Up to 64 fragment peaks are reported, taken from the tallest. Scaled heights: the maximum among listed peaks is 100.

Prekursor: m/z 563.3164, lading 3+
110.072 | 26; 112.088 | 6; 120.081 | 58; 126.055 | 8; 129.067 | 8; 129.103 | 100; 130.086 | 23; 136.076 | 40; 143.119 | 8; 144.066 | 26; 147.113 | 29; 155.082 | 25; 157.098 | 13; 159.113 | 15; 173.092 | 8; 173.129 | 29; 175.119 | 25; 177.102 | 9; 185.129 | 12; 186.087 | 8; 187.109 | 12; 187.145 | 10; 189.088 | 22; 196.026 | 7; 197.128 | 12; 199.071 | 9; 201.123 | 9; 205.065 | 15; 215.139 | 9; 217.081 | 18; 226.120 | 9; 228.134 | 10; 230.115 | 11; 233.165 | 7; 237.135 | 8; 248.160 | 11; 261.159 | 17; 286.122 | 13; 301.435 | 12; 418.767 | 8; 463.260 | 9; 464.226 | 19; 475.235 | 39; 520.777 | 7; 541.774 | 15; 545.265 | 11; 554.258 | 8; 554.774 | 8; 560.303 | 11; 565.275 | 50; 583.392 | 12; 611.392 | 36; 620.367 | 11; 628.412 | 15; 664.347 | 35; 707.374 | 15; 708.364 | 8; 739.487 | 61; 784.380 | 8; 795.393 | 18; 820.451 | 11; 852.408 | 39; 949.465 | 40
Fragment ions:
- y1+, 175.119
- y4+, 464.226
- y5+, 565.275
- y6+, 664.347
- y7+, 795.393
- y8+, 852.408
- y9+, 949.465
- y9++, 475.235
- b5+, 611.392
- b6+, 739.487
- b7++, 418.767
- a5+, 583.392
- int PGM, 286.122
- imm. R-NH3, 112.088
Peptide: IRDLLKPGMVTGMTR
Estimated probability: 99%
Mods: none
Monoisotopic mass: 1686.9273 Da
Mass error: +0.0 ppm
Explained intensity: 34%
Bond coverage: 8 of 14
From protein: Leukocyte elastase inhibitor isoform X1 (serpinb1, A0AC58I2K6)
Taxon: Danio rerio
Residues the ladder does not order: I1-L5, G12-T14

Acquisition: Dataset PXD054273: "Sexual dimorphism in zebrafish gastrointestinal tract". The material is from Danio rerio. Sample conditions: material: gastrointestinal tract. The peptides result from digestion with trypsin. Peptides were fragmented with HCD and the spectra were recorded on Q Exactive HF.